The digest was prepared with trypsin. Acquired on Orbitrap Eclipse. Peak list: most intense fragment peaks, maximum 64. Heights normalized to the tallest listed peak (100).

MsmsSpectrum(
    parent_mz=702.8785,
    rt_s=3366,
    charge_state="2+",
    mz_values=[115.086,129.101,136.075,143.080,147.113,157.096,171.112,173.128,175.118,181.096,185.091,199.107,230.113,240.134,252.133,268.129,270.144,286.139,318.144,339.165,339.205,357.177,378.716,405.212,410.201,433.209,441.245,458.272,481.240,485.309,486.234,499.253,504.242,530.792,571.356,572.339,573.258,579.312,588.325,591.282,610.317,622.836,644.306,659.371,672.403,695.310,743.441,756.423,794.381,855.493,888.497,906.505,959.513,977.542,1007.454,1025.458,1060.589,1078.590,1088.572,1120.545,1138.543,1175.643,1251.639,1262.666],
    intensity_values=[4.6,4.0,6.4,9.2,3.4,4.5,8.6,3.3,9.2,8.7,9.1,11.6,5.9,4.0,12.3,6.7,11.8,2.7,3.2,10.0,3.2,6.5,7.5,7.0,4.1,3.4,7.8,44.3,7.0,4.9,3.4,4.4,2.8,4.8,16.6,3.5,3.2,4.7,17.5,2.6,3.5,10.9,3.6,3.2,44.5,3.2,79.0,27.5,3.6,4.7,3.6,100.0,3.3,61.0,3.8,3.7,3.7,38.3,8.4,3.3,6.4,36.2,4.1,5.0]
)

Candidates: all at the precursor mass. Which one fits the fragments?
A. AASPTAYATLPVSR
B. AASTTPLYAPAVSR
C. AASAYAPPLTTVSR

Answer: A
Count of matched b and y ions: 14 for A, 6 for B and 6 for C.

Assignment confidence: 0.99
Peak assignments: y1 at 175.118 | y4 at 458.272 | y5 at 571.356 | y6 at 672.403 | y7 at 743.441 | y8 at 906.505 | y9 at 977.542 | y10 at 1078.590 | y11 at 1175.643 | y11²⁺ at 588.325 | y12 at 1262.666 | b2 at 143.080 | b3 at 230.113 | b6 at 499.253 | y4-NH3 at 441.245 | y8-H2O at 888.497 | y10-H2O at 1060.589 | y10-H2O²⁺ at 530.792 | y12-H2O²⁺ at 622.836 | b5-H2O at 410.201 | b6-H2O at 481.240 | b7-H2O at 644.306 | a2 at 115.086 | int. SP-CO at 157.096 | int. PT-CO at 171.112 | int. PT-H2O at 181.096 | int. SP at 185.091 | int. PT at 199.107 | int. PTA-H2O at 252.133 | int. SPT-H2O at 268.129 | int. PTA at 270.144 | int. SPT at 286.139 | int. ASPT at 357.177 | int. PTAY at 433.209 | int. PTAYA at 504.242 | Imm-Y at 136.075